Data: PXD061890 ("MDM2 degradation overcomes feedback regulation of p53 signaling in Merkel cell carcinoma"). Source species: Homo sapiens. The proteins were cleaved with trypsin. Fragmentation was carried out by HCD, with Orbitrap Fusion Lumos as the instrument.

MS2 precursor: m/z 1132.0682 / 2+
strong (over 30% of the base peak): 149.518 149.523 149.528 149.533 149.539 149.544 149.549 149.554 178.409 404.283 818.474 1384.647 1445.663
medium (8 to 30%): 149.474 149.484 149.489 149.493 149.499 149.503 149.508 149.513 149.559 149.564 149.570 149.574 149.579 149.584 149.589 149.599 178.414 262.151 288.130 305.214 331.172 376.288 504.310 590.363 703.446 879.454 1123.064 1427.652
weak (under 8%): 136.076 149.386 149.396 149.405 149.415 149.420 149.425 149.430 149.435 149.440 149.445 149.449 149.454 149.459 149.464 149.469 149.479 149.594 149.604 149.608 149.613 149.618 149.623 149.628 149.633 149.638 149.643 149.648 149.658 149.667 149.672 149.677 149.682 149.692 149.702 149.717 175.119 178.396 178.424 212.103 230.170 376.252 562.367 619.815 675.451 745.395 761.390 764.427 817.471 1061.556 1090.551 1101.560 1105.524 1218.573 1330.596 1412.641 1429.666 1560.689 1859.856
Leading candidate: [TMTpro]-VWLDP[Oxidation]NETNEIANANSR
Probability correct: 50%
Not ruled out: something unlisted, probability 50%
Assigned peaks: y1 175.119; y2 262.151; y7 745.395; y11 1218.573; y13 1445.663; y14 1560.689; y16 1859.856; b1 404.283; b2 590.363; b3 703.446; b4 818.474; y13-H2O 1427.652; a1 376.288; a2 562.367; a3 675.451; parent-H2O++ 1123.064; tag ion 305.214